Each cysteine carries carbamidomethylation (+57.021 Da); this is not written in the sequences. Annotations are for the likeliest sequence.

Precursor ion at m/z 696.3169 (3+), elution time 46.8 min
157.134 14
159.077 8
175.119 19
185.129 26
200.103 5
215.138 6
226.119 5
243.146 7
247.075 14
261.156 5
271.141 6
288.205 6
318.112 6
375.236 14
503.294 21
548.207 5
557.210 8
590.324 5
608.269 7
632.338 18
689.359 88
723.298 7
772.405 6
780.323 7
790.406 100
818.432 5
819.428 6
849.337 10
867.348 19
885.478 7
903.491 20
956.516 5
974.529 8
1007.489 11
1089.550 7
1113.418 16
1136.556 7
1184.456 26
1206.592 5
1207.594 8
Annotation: 157.134 = int AL-CO | 159.077 = int TG | 175.119 = y1 | 185.129 = int AL | 215.138 = int LT | 226.119 = b2-NH3 | 243.146 = b2 | 247.075 = int MD | 288.205 = y2 | 318.112 = int MDA | 375.236 = y3 | 503.294 = y4 | 548.207 = b10-H2O++ | 557.210 = b10++ | 608.269 = b5 | 632.338 = y5 | 689.359 = y6 | 723.298 = b6 | 780.323 = b7 | 790.406 = y7 | 849.337 = b8-H2O | 867.348 = b8 | 885.478 = y8-H2O | 903.491 = y8 | 956.516 = y9-H2O | 974.529 = y9 | 1089.550 = y10 | 1113.418 = b10 | 1184.456 = b11
Likeliest peptide: KNSYDDGSMDALTGEQSIR [0.99]
PTMs: none | Calculated monoisotopic mass: 2085.9273 Da | Error: +0.7 ppm | Explained intensity: 88% | Bond coverage: 15 of 18 | From protein: NADH-quinone oxidoreductase subunit D (nuoD, A1B495) | Residues: 7-25 | Taxon: Paracoccus denitrificans

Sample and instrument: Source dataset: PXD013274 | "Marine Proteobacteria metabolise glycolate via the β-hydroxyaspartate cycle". Source organism: Paracoccus denitrificans PD1222. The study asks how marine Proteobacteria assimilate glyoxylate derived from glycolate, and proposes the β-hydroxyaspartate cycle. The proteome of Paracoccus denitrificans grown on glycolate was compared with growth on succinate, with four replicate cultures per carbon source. The sample: strain: PD1222; material: cells; time: mid-exponential phase; extract: SDS lysate, tryptic peptides (SP3). For digestion, trypsin was used. Instrument: Q Exactive.